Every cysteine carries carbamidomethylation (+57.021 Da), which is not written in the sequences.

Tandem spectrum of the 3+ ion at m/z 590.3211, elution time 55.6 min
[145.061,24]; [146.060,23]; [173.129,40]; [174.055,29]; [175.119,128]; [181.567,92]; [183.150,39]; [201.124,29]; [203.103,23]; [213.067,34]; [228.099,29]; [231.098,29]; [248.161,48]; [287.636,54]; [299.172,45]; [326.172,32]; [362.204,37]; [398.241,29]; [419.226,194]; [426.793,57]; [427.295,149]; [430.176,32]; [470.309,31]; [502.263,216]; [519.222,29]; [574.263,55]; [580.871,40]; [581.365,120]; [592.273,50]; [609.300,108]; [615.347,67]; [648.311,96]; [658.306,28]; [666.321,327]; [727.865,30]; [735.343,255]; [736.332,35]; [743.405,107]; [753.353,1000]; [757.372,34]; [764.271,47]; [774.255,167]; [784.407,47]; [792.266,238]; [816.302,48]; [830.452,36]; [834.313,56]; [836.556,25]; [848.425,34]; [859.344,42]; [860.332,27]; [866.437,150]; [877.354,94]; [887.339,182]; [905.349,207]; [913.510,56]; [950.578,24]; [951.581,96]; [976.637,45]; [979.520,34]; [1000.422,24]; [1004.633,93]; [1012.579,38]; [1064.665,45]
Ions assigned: 175.119 -> y1, 203.103 -> a2, 231.098 -> b2, 299.172 -> y5-H2O^2, 502.263 -> y4, 615.347 -> y5, 658.306 -> b6, 743.405 -> y6, 757.372 -> b7, 913.510 -> y7, 1012.579 -> y8
Possible sequences:
#1 TEENLAVVK(ac)QIPTER - very likely, 90%
Modifications: acetylation on K9
Calculated monoisotopic mass: 1767.9367 Da
Intensity explained: 14%
Cleavages seen: 8 of 14
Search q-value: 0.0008
Protein's organism: Saccharomyces cerevisiae

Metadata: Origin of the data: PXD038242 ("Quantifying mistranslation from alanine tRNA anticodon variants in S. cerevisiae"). Source species: Saccharomyces cerevisiae. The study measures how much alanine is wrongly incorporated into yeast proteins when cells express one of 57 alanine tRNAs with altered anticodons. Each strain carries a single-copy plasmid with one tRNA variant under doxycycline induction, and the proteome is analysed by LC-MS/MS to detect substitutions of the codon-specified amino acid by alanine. Sample details: material: cells; medium: medium lacking leucine and uracil. Protease used: trypsin. The mass spectrometer used was Orbitrap Eclipse, with HCD as the fragmentation method.